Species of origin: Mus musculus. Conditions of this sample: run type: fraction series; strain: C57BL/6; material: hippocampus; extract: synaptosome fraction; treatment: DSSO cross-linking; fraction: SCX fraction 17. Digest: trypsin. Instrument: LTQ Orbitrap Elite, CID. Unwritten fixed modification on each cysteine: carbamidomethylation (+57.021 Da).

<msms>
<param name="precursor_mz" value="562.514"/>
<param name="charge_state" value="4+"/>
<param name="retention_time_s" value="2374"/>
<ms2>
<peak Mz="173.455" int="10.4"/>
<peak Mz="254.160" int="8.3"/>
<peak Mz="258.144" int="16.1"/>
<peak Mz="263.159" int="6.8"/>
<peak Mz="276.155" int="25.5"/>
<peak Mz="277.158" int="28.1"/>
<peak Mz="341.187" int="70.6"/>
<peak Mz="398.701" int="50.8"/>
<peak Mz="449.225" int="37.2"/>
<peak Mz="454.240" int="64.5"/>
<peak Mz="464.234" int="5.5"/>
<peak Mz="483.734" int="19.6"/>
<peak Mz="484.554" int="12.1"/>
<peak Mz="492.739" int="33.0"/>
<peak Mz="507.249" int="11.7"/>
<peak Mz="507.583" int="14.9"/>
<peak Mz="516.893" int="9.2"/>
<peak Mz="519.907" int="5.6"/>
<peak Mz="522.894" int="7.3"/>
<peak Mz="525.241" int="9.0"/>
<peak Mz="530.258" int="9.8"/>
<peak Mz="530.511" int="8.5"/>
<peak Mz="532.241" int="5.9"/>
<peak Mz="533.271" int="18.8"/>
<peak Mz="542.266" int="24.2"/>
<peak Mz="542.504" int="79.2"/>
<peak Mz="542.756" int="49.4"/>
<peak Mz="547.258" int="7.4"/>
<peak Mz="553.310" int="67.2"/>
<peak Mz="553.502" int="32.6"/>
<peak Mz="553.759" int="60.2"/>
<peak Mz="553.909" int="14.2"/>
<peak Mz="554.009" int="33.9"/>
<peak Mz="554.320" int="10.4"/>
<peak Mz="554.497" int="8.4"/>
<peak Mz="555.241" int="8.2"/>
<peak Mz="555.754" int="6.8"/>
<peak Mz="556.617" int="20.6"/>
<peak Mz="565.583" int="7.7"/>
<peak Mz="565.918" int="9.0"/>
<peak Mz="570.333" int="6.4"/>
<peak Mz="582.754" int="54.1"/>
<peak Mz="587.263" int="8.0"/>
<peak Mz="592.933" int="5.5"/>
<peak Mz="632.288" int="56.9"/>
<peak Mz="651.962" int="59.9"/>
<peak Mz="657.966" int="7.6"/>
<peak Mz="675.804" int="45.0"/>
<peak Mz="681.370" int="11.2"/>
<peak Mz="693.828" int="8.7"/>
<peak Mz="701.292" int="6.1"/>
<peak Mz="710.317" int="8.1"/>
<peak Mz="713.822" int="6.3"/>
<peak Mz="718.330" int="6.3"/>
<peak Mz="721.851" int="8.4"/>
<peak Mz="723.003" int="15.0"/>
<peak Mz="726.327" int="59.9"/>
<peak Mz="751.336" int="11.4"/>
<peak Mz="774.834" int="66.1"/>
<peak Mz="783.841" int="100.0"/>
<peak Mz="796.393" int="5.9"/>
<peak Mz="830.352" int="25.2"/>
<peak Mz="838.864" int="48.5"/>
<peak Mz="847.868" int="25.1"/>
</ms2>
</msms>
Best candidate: RPEAVQN[+0.9840]TSVDASEDQKDEK
Certainty: 98%
Modified residues: deamidation on N7
Molecular formula: C90H147N27O40
Calculated mass: 2246.0299 Da
Matched intensity: 61%
Cleavages seen: 10 of 19
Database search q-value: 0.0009
Peak assignments:
783.841,y14 2+
341.187,b6 2+
553.310,b5
774.834,y14-H2O 2+
454.240,b4
726.327,y13 2+
632.288,y11 2+
582.754,y10 2+
398.701,b7 2+
838.864,y15-H2O 2+
675.804,y12 2+
449.225,b8 2+
492.739,b9 2+
277.158,b5 2+
276.155,y2
847.868,y15 2+
483.734,b9-H2O 2+
533.271,b10-H2O 2+
258.144,y2-H2O
484.554,y13 3+
681.370,b6
525.241,y9 2+
565.918,y15 3+ isotope
254.160,b2
565.583,y15 3+
657.966,b18 3+
522.894,y14 3+
796.393,b7